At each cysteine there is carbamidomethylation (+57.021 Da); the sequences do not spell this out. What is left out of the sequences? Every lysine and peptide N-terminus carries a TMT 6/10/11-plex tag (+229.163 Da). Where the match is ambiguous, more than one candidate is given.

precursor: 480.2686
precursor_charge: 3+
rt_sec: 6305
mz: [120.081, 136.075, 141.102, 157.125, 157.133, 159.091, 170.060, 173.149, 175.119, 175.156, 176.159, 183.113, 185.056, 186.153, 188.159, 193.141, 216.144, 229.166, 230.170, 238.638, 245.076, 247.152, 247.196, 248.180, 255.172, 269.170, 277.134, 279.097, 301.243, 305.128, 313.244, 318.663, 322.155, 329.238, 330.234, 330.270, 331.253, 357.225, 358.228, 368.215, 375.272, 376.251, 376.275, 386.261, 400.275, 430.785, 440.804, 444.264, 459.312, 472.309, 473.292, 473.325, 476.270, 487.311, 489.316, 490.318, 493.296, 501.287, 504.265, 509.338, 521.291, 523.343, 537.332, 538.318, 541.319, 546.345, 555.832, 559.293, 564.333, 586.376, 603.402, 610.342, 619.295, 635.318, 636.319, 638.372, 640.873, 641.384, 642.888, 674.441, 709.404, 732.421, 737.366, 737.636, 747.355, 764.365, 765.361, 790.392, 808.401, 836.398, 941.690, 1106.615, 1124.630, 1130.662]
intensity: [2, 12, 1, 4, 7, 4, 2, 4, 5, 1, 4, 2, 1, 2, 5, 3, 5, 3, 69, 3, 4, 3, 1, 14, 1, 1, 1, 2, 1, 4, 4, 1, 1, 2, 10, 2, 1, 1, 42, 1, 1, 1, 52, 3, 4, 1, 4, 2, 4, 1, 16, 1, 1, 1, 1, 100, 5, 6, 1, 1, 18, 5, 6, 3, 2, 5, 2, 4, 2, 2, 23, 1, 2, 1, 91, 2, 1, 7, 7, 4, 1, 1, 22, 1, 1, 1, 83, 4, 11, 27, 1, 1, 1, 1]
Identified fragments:
376.275  y1 +K
490.318  y2 +N
603.402  y3 +L
674.441  y4 +A
358.228  b1 +Q
521.291  b2 +Y
636.319  b3 +D
765.361  b4 +E
836.398  b5 +A
472.309  y2-H2O
473.292  y2-NH3
586.376  y3-NH3
504.265  b2-NH3
619.295  b3-NH3
747.355  b4-H2O
330.234  a1
493.296  a2
737.366  a4
808.401  a5
245.076  int(DE)
279.097  int(YD)
136.075  Y immonium
230.170  cleaved tag
Peptide call: QYDEALNK
Match confidence: secure, 99%
Molecular formula: C58[13C]8H105N13[15N]2O20; Precursor mass error: -2.1 ppm; Bonds covered: 7 of 7; Protein: DNA-dependent protein kinase catalytic subunit (PRKDC, P78527); Species: Homo sapiens; Measured neutral mass: 1437.784 Da; Stretches of unproven order: none

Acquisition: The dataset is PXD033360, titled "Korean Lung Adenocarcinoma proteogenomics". Material from Homo sapiens was analysed. Conditions of this sample: material: lung tissue; clinical group: never-smoker lung adenocarcinoma without EGFR or ALK alteration; extract: tryptic peptides, high-pH reversed-phase fraction, global proteome; fraction: 6. Protease: trypsin. Acquired on Q Exactive with HCD.